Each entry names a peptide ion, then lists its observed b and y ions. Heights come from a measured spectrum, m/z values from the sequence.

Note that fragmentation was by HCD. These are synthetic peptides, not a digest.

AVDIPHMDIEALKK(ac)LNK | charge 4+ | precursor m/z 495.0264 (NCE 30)
* (147.113, 6) <y1>
* (171.113, 12) <b2>
* (261.156, 5) <y2>
* (286.140, 2) <b3>
* (336.724, 2) <y5²⁺>
* (393.266, 2) <y6²⁺>
* (428.784, 5) <y7²⁺>
* (526.961, 100) <y13³⁺>
* (544.345, 4) <y4>
* (549.848, 4) <y9²⁺>
* (564.655, 8) <y14³⁺>
* (602.998, 21) <y15³⁺>
* (607.361, 2) <y10²⁺>
* (636.020, 2) <y16³⁺>
* (672.440, 5) <y5>
* (672.881, 16) <y11²⁺>
* (717.376, 5) <b13²⁺>
* (741.411, 12) <y12²⁺>
* (785.524, 2) <y6>
* (789.937, 48) <y13²⁺>
* (856.561, 2) <y7>
* (1213.715, 2) <y10>
* (1344.755, 2) <y11>

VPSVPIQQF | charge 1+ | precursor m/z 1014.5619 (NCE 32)
* (166.086, 9) <y1>
* (197.128, 8) <b2>
* (284.160, 30) <b3>
* (294.145, 7) <y2>
* (383.229, 19) <b4>
* (422.203, 19) <y3>
* (480.282, 6) <b5>
* (535.287, 2) <y4>
* (593.366, 10) <b6>
* (632.340, 100) <y5>
* (721.424, 6) <b7>
* (731.409, 7) <y6>
* (849.483, 3) <b8>
* (915.493, 6) <y8>

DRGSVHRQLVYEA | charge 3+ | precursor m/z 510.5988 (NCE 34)
* (219.098, 3) <y2>
* (272.135, 1) <b2>
* (382.161, 2) <y3>
* (404.712, 5) <b7²⁺>
* (468.742, 11) <b8²⁺>
* (515.257, 2) <b5>
* (525.284, 45) <b9²⁺>
* (574.818, 100) <b10²⁺>
* (656.349, 53) <b11²⁺>
* (707.881, 2) <y12²⁺>
* (720.871, 24) <b12²⁺>